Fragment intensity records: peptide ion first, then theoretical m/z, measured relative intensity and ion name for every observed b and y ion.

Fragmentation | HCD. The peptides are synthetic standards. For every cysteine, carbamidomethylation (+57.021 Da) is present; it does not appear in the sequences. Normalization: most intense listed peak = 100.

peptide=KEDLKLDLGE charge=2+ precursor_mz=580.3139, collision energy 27
148.06	68 y1
205.08	63 y2
258.14	15 b2
318.17	40 y3
364.22	3 b6 2+
373.17	38 b3
421.73	24 b7 2+
433.19	18 y4
478.28	75 b8 2+
486.26	37 b4
506.79	29 b9 2+
546.28	21 y5
614.35	37 b5
674.37	35 y6
727.43	31 b6
787.46	41 y7
842.46	47 b7
902.48	78 y8
955.55	26 b8
1012.57	18 b9
1031.53	100 y9

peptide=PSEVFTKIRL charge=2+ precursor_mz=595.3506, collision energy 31
185.09	20 b2
288.20	8 y2
314.13	36 b3
389.25	8 y6 2+
401.29	12 y3
413.20	19 b4
438.79	12 y7 2+
503.31	8 y8 2+
529.38	14 y4
529.80	9 b9 2+
546.82	47 y9 2+
630.43	40 y5
777.50	100 y6
876.57	48 y7
1005.61	39 y8
1092.64	75 y9

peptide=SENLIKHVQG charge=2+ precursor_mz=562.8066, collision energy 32
204.10	53 y2
217.08	100 b2
331.12	85 b3
411.73	28 b7 2+
440.23	64 y4
444.21	40 b4
454.77	47 y8 2+
525.29	21 b9 2+
557.29	22 b5
568.32	65 y5
681.40	74 y6
794.49	28 y7
908.53	47 y8
921.52	51 b8

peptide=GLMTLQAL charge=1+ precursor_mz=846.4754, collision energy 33
132.10	32 y1
171.11	17 b2
302.15	47 b3
331.20	35 y3
403.20	100 b4
516.29	34 b5
644.34	13 b6
715.38	16 b7